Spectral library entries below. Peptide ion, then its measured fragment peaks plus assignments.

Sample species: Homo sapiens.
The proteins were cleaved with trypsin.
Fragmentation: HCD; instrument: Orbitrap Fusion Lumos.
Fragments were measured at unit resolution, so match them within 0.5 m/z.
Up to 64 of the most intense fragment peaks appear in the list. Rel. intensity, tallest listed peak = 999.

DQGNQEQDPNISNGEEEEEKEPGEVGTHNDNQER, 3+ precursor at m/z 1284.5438
175.05, 169 <y1>
204.08, 109
244.17, 256 <b2>
300.17, 146
301.09, 129
398.12, 116 <b4-NH3>
415.20, 181 <b4 or y3-NH3>
432.20, 129 <y3>
509.18, 148
526.26, 264 <b5-NH3>
536.09, 113
543.16, 244 <b5>
544.14, 108 <b5 13C>
546.28, 408 <y4>
547.21, 132 <y4 13C>
637.15, 163
638.23, 145
655.26, 207 <b6-NH3>
656.21, 107 <b6-NH3 13C>
672.31, 310 <b6>
718.92, 112
727.07, 999 <y13(2+)>
727.83, 218
775.30, 231 <y6>
782.82, 261
800.39, 133 <b7>
801.33, 108
855.62, 130 <y15(2+)>
880.41, 108
881.29, 117
898.27, 175 <b8-NH3>
899.30, 113 <b8-NH3 13C>
912.31, 282 <y7>
915.28, 386 <b8>
916.35, 169 <b8 13C>
919.97, 239 <y16(2+)>
1049.97, 170
1070.45, 368 <y9>
1071.47, 208 <y9 13C>
1104.74, 134
1113.80, 156 <y19(2+)>
1146.87, 117
1169.58, 253 <y10>
1170.43, 162 <y10 13C>
1198.27, 122
1203.64, 157 <y32(3+)>
1207.74, 157
1222.54, 135 <b11-NH3>
1240.45, 241
1241.31, 140
1255.48, 119
1263.72, 161 <y22(2+)>
1268.50, 161 <b23-H2O(2+)>
1273.66, 107
1276.36, 223
1279.29, 426
1298.59, 164 <y11>
1307.43, 617 <y23(2+)>
1308.50, 203
1452.62, 303 <y13>
1453.66, 294 <y13 13C>
1461.10, 228
1468.88, 127
1469.85, 661
Estimated probability: 99%